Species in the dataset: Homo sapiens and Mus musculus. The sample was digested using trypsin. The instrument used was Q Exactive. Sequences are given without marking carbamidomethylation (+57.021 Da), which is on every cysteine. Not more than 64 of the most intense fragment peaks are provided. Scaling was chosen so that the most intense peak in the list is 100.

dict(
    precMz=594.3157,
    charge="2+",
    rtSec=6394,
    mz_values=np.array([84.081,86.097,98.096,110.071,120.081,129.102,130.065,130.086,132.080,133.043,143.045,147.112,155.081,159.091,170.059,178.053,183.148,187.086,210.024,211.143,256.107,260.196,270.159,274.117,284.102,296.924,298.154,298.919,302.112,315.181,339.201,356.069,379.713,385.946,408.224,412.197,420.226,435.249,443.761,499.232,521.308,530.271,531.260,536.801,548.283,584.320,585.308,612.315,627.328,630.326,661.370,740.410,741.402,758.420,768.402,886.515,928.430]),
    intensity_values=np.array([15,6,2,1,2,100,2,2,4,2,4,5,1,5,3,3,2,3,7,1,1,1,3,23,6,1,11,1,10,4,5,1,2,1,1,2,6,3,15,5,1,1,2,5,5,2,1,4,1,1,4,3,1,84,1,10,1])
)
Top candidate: DWKPLQCLK
Certainty: very strong, 99%
PTMs: only the fixed ones | Elemental formula: C54H86N14O14S | Calculated mass: 1186.6169 Da | Error: -0.0 ppm | Backbone bonds with an ion: 8 of 8 | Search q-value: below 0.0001 | Precursor neutral mass: 1186.617 Da | Order not fixed by the main ion series: none
Fragment ions: 84.081 is immonium K-NH3; 86.097 is immonium L/I; 129.102 is y1-H2O+; 130.086 is y1-NH3+; 133.043 is immonium C(cam); 147.112 is y1+; 159.091 is immonium W; 183.148 is int. PL-CO; 211.143 is int. PL; 260.196 is y2+; 274.117 is a2+; 284.102 is b2-H2O+; 302.112 is b2+; 315.181 is int. WK; 339.201 is int. PLQ; 379.713 is y6++; 412.197 is b3-H2O+; 420.226 is y3+; 435.249 is y7-NH3++; 443.761 is y7++; 499.232 is int. PLQC; 530.271 is y4-H2O+; 531.260 is y4-NH3+; 536.801 is y8++; 548.283 is y4+; 585.308 is prec-H2O++; 612.315 is int. PLQCL; 661.370 is y5+; 740.410 is a6+; 758.420 is y6+; 768.402 is b6+; 886.515 is y7+; 928.430 is b7+